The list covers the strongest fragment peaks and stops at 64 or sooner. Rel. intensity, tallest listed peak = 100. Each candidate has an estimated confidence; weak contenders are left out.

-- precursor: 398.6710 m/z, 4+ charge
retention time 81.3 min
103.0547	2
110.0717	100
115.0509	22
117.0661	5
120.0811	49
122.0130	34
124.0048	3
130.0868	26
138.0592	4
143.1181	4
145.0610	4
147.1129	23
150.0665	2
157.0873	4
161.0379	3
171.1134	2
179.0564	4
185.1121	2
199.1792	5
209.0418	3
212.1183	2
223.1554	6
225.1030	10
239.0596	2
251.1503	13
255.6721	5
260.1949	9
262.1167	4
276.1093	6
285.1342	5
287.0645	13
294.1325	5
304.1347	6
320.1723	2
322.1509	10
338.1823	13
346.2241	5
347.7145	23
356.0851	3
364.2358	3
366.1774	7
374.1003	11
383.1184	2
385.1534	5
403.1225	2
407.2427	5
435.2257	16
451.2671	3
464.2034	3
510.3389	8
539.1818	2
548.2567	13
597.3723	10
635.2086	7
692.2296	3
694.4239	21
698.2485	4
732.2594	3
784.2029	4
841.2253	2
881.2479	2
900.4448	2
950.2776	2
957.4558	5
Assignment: GGSC(+45.99)HFGGC(+45.99)PSHLIK (0.99)
Formula: C66H102N20O18S4; Theoretical neutral mass: 1590.6564 Da; Mass error: -0.9 ppm; Intensity explained: 68%; Bond coverage: 9 of 14; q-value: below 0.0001; Measured neutral mass: 1590.655 Da
Assigned peaks:
103.0547	2 ?
110.0717	100 immonium H
115.0509	22 b2
117.0661	5 int(GS-CO)
120.0811	49 immonium F
122.0130	34 ?
124.0048	3 ?
130.0868	26 y1-NH3
138.0592	4 ?
143.1181	4 ?
145.0610	4 int(GS)
147.1129	23 y1
150.0665	2 ?
157.0873	4 ?
161.0379	3 ?
171.1134	2 ?
179.0564	4 ?
185.1121	2 ?
199.1792	5 ?
209.0418	3 ?
212.1183	2 ?
223.1554	6 int(HL-CO)
225.1030	10 ?
239.0596	2 ?
251.1503	13 int(HL)
255.6721	5 y4 2+
260.1949	9 y2
262.1167	4 int(FGG)
276.1093	6 ?
285.1342	5 int(HF)
287.0645	13 int(C(+45.99)H)
294.1325	5 ?
304.1347	6 ?
320.1723	2 int(SHL-H2O)
322.1509	10 int(PSH)
338.1823	13 int(SHL)
346.2241	5 ?
347.7145	23 y6 2+
356.0851	3 ?
364.2358	3 int(HLI)
366.1774	7 ?
374.1003	11 ?
383.1184	2 ?
385.1534	5 ?
403.1225	2 ?
407.2427	5 ?
435.2257	16 ?
451.2671	3 int(SHLI)
464.2034	3 y12 3+
510.3389	8 y4
539.1818	2 ?
548.2567	13 ?
597.3723	10 y5
635.2086	7 b6
692.2296	3 b7
694.4239	21 y6
698.2485	4 ?
732.2594	3 ?
784.2029	4 ?
841.2253	2 ?
881.2479	2 ?
900.4448	2 y8
950.2776	2 ?
957.4558	5 y9

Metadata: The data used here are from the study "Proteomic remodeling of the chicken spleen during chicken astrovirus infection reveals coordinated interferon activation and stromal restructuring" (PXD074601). The sample is from Gallus gallus. Conditions of this sample: strain: specific-pathogen-free White Leghorn; material: spleen; time: 4 days post-infection. Proteins were subjected to digestion with trypsin. Note that the instrument was Q Exactive.